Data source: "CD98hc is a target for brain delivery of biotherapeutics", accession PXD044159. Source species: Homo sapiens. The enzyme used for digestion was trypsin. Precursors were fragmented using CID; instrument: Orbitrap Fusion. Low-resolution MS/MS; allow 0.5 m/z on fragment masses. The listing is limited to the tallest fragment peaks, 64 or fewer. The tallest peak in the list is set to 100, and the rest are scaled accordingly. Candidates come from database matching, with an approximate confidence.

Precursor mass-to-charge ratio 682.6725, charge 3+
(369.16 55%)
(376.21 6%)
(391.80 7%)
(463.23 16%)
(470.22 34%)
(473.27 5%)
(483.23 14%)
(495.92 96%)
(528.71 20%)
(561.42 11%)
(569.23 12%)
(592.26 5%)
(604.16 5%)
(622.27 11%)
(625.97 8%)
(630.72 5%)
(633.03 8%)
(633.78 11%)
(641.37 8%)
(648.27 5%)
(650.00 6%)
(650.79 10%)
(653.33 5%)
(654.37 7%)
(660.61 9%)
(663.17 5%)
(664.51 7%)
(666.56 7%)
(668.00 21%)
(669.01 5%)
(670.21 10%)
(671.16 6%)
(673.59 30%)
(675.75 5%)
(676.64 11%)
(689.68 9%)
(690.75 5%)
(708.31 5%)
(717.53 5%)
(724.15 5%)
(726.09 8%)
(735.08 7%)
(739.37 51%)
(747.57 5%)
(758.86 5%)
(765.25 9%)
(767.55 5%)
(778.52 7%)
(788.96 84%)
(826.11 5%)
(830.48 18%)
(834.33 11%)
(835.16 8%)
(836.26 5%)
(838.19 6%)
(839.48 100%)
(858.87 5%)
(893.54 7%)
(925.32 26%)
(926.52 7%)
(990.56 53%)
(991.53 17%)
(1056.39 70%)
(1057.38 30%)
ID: [+229.1629]-SDEFGC[+57.0215]MPPQVVTPPR
Conf.: very high
Elemental formula: C86[13C]4H141N22[15N]O27S2
Theoretical neutral mass: 2044.9913 Da
Error: +2.1 ppm
Share of listed intensity explained: 71%
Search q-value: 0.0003
Organism: Homo sapiens
Residues the ladder does not order: S1-F4, P14-R16
Identified fragments:
839.48,b_13++
495.92,y_9++
788.96,b_12++
1056.39,b_7
369.16,y_3
990.56,y_9
739.37,b_11++
470.22,y_4
1057.38,b_7 13C
925.32,b_6
528.71,b_7++
830.48,b_13-H2O++
991.53,y_9 13C
463.23,b_6++
569.23,y_5
561.42,y_10++
676.64,parent-H2O+++
670.21,y_12++
765.25,b_5
689.68,b_10++
625.97,b_9++
641.37,y_11++
893.54,y_8
708.31,b_4